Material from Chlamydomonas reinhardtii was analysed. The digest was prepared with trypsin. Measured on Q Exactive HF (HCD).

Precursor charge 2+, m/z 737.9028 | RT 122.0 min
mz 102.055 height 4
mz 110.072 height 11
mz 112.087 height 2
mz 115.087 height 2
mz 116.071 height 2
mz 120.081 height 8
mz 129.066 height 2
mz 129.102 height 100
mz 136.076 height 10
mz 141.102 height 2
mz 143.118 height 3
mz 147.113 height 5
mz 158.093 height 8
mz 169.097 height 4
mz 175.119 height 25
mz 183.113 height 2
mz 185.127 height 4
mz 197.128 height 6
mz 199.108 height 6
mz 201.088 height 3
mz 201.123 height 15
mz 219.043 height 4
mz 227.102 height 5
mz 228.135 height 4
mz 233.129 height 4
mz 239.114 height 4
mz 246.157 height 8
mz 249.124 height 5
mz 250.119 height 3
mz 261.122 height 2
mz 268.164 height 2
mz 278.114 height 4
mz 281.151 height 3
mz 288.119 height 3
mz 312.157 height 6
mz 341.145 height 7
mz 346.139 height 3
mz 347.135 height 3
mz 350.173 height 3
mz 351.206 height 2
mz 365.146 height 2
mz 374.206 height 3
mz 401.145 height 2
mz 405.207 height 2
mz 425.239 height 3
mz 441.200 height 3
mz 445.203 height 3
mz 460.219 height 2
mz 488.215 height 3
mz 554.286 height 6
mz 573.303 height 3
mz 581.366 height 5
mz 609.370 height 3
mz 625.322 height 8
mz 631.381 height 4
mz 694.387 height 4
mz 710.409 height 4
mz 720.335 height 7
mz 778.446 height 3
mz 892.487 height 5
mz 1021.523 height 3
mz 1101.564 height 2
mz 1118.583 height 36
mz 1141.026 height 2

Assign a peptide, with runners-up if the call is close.
DLKPENFLLTER
Estimated probability: 0.99

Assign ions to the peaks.
102.055	E immonium
112.087	R-NH3 immonium
120.081	F immonium
158.093	y1-NH3
175.119	y1
201.123	a2
341.145	int PEN
405.207	y3
488.215	int PENF
631.381	y5
778.446	y6
892.487	y7
1021.523	y8
1101.564	y9-NH3
1118.583	y9

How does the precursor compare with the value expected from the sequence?
The error is +5.6 ppm relative to the theoretical m/z of 737.8986.

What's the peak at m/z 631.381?
The peak at m/z 631.381 is y5: the last 5 residues (LLTER), charge 1+.